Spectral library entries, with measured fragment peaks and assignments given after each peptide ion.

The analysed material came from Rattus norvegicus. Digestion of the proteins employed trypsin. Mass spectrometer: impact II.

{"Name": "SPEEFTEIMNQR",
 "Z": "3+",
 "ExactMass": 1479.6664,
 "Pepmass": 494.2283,
 "data": {"171.081": 4,"175.117": [6, "y1"],"189.090": 9,"217.080": 7,"227.103": [7, "PE internal"],"231.097": [4, "TE internal"],"243.107": [4, "NQ internal"],"262.138": 6,"269.128": 6,"272.174": 6,"276.098": 3,"281.143": 3,"286.150": [11, "y2-17"],"288.201": 3,"296.124": [7, "b3-18"],"300.170": 5,"303.176": [8, "y2"],"314.133": [9, "b3"],"341.177": 6,"356.147": 21,"361.206": 4,"382.178": 3,"383.169": 3,"400.197": [7, "y3-17"],"414.171": 7,"417.220": [39, "y3"],"425.161": [4, "b4-18"],"428.186": 7,"435.200": 5,"443.175": [35, "b4"],"446.237": 4,"446.272": 5,"459.262": 4,"474.292": 6,"478.263": 3,"503.211": [10, "PEEF internal"],"531.247": 4,"548.260": [100, "y4"],"558.238": 4,"562.247": [8, "a5"],"571.344": 4,"585.317": 4,"586.244": 5,"590.238": [15, "b5"],"603.321": 14,"604.338": 3,"656.411": 16,"660.365": 10,"661.340": [33, "y5"],"673.285": [22, "b6-18"],"678.329": 5,"691.298": [10, "b6"],"715.379": 3,"716.410": 5,"757.313": 4,"773.455": 8,"775.322": 8,"776.350": 11,"784.504": 7,"790.385": [8, "y6"],"802.326": [12, "b7-18"],"820.337": [11, "b7"],"834.431": 4,"1225.691": 8}}
Estimated probability: 0.99

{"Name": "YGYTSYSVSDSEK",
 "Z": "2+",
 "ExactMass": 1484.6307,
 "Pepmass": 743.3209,
 "data": {"191.807": 12,"193.095": [11, "a2"],"194.298": 23,"217.085": 51,"237.121": 93,"257.126": 31,"273.085": 38,"278.157": 44,"297.116": 21,"301.120": 18,"303.094": 49,"316.127": 48,"322.134": 22,"328.152": 14,"339.138": 22,"356.155": [30, "a3"],"363.183": [18, "y3"],"370.203": 12,"373.184": 18,"382.694": 18,"384.152": [16, "b3"],"405.160": 27,"409.175": 29,"414.216": 25,"416.117": 12,"418.207": 36,"419.187": 11,"434.163": 18,"467.184": [24, "b4-18"],"480.195": 22,"485.194": [14, "b4"],"537.203": 25,"537.255": 19,"544.239": 16,"547.228": [16, "y5-18"],"557.224": 9,"565.241": [27, "y5"],"584.196": 22,"625.311": 20,"662.326": 20,"664.320": [36, "y6"],"674.957": 11,"694.430": 15,"706.146": 14,"716.815": 16,"733.339": [11, "y7-18"],"751.341": [52, "y7"],"751.357": 29,"854.396": 15,"855.338": 21,"879.436": 23,"896.380": [16, "y8-18"],"898.377": 16,"903.387": [20, "b8-18"],"914.388": [41, "y8"],"914.684": 20,"915.255": 12,"915.434": 15,"958.375": 19,"1001.444": [84, "y9"],"1003.425": 10,"1004.512": 15,"1102.494": [100, "y10"],"1265.567": [18, "y11"]}}
Estimated probability: 0.99